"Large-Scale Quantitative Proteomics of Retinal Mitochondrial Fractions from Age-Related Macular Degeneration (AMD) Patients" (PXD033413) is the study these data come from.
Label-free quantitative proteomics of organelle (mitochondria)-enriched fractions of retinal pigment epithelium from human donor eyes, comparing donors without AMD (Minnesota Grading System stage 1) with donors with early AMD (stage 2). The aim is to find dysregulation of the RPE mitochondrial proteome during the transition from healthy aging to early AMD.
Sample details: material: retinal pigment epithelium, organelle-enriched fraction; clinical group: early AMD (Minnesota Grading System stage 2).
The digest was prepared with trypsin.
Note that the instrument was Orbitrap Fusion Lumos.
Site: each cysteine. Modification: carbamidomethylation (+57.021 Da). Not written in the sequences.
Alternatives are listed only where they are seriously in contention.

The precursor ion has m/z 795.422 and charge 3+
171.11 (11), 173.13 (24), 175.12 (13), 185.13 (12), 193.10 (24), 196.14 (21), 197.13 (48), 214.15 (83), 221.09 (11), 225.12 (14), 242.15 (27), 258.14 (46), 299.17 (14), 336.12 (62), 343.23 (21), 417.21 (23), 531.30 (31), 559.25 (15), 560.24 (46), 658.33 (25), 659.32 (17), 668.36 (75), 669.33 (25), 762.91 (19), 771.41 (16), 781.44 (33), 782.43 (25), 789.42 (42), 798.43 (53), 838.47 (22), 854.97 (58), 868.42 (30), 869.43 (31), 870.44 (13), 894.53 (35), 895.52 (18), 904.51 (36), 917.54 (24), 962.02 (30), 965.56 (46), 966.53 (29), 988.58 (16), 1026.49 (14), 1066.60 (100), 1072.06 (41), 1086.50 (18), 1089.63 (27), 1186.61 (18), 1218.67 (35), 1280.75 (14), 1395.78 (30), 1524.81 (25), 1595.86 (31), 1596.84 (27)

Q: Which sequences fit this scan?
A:
#1 QIGYDVLAEDTITALLHNNRK, 99%

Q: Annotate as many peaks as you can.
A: {"y4": 531.30, "y5": 668.36, "y6": 781.44, "y7": 894.53, "y8": 965.56, "y9": 1066.60, "y11": 1280.75, "y12": 1395.78, "y13": 1524.81, "y13++": 762.91, "y14": 1595.86, "y14++": 798.43, "y15++": 854.97, "y16++": 904.51, "y17++": 962.02, "y19++": 1072.06, "b2": 242.15, "b3": 299.17, "b7": 789.42, "b2-NH3": 225.12, "b5-H2O": 559.25, "b5-NH3": 560.24, "b6-H2O": 658.33, "b7-H2O": 771.41, "b10-H2O": 1086.50, "a2": 214.15, "LA internal": 185.13, "GY-CO internal": 193.10, "GY internal": 221.09, "GYD internal": 336.12}

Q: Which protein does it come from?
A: Inositol 1,4,5-trisphosphate-gated calcium channel ITPR1 (ITPR1, Q14643), residues 584 to 604.